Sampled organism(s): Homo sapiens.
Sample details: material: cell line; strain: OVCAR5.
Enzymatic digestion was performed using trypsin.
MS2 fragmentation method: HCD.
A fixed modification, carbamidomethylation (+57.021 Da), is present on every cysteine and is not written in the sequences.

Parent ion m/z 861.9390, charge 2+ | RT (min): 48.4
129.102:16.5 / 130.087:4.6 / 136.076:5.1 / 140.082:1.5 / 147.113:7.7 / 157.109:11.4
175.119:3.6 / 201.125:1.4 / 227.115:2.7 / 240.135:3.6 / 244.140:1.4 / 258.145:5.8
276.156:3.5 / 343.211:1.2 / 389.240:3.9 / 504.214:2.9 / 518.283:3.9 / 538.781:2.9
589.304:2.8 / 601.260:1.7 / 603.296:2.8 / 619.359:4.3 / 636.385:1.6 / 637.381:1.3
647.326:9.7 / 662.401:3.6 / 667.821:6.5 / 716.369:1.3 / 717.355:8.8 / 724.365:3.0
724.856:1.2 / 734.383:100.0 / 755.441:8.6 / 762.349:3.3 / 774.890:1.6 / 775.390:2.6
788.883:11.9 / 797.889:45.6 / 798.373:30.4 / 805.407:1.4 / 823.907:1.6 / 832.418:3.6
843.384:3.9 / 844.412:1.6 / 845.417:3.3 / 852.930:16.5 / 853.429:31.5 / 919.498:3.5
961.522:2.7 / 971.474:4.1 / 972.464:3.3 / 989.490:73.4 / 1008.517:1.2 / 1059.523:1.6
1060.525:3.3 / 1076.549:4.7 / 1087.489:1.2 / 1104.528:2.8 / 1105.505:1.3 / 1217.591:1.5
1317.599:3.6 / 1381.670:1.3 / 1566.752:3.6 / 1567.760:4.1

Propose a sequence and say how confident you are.
RSVYIDARDEELEK (prob. 0.99)

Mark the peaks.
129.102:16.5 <y1-H2O> / 130.087:4.6 <y1-NH3> / 136.076:5.1 <Y immonium> / 140.082:1.5 <none> / 147.113:7.7 <y1> / 157.109:11.4 <none>
175.119:3.6 <none> / 201.125:1.4 <none> / 227.115:2.7 <b2-NH3> / 240.135:3.6 <none> / 244.140:1.4 <b2> / 258.145:5.8 <y2-H2O>
276.156:3.5 <y2> / 343.211:1.2 <b3> / 389.240:3.9 <y3> / 504.214:2.9 <none> / 518.283:3.9 <y4> / 538.781:2.9 <b9²⁺>
589.304:2.8 <none> / 601.260:1.7 <none> / 603.296:2.8 <b10²⁺> / 619.359:4.3 <b5> / 636.385:1.6 <none> / 637.381:1.3 <none>
647.326:9.7 <y5> / 662.401:3.6 <none> / 667.821:6.5 <b11²⁺> / 716.369:1.3 <b6-H2O> / 717.355:8.8 <b6-NH3> / 724.365:3.0 <b12²⁺>
724.856:1.2 <none> / 734.383:100.0 <b6> / 755.441:8.6 <none> / 762.349:3.3 <y6> / 774.890:1.6 <y13-H2O²⁺> / 775.390:2.6 <y13-H2O²⁺ 13C>
788.883:11.9 <b13²⁺> / 797.889:45.6 <none> / 798.373:30.4 <none> / 805.407:1.4 <b7> / 823.907:1.6 <none> / 832.418:3.6 <none>
843.384:3.9 <none> / 844.412:1.6 <none> / 845.417:3.3 <none> / 852.930:16.5 <parent-H2O²⁺> / 853.429:31.5 <parent-NH3²⁺> / 919.498:3.5 <none>
961.522:2.7 <b8> / 971.474:4.1 <y8-H2O> / 972.464:3.3 <y8-NH3> / 989.490:73.4 <y8> / 1008.517:1.2 <none> / 1059.523:1.6 <b9-NH3>
1060.525:3.3 <none> / 1076.549:4.7 <b9> / 1087.489:1.2 <y9-NH3> / 1104.528:2.8 <y9> / 1105.505:1.3 <none> / 1217.591:1.5 <y10>
1317.599:3.6 <b11-NH3> / 1381.670:1.3 <none> / 1566.752:3.6 <y13> / 1567.760:4.1 <y13 13C>

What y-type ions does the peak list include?
y1, y2, y3, y4, y5, y6, y8, y9, y10 and y13.